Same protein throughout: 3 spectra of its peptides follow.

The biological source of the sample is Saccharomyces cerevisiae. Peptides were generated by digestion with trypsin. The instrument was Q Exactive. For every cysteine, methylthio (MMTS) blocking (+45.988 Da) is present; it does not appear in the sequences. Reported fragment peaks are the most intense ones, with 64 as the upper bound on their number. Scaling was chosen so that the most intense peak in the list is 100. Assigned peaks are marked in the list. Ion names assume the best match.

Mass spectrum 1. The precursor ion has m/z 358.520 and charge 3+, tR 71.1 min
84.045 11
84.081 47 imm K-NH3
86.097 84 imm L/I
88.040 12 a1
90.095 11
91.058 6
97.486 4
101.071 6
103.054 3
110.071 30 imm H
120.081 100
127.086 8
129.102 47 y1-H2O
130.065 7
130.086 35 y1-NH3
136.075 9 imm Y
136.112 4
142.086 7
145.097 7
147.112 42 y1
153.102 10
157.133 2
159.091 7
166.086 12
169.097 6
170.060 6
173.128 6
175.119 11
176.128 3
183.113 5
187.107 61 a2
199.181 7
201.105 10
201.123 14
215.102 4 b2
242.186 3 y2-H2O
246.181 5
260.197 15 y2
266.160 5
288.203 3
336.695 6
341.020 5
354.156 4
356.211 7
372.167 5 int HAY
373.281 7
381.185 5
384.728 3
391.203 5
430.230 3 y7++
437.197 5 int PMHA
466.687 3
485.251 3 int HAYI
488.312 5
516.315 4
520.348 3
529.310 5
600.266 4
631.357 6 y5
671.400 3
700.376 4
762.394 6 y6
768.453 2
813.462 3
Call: DVPMHAYIK (prob. 99%)

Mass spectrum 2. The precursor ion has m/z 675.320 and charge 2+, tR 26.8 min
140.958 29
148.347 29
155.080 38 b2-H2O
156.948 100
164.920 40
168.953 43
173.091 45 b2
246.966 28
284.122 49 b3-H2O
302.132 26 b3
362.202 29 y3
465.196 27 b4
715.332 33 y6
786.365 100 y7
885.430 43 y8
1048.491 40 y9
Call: ATEYVASHESQK (prob. 99%)

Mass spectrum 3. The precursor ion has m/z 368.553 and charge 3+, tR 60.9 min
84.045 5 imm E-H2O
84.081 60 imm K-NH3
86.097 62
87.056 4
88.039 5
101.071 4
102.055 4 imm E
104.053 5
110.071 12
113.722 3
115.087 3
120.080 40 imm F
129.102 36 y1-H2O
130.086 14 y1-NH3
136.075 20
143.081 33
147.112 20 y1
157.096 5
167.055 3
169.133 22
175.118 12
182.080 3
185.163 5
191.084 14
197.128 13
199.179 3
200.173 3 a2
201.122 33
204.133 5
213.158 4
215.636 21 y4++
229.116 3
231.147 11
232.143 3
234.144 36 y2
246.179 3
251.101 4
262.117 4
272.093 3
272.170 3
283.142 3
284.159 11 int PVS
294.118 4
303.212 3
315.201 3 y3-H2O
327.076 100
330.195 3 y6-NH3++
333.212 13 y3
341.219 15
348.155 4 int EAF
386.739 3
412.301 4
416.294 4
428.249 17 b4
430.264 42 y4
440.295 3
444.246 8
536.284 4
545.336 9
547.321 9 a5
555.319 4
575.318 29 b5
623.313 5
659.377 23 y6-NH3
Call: KVEAFVPVSK (prob. 99%)

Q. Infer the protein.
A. rRNA biogenesis protein RRP5 (RRP5, Q05022).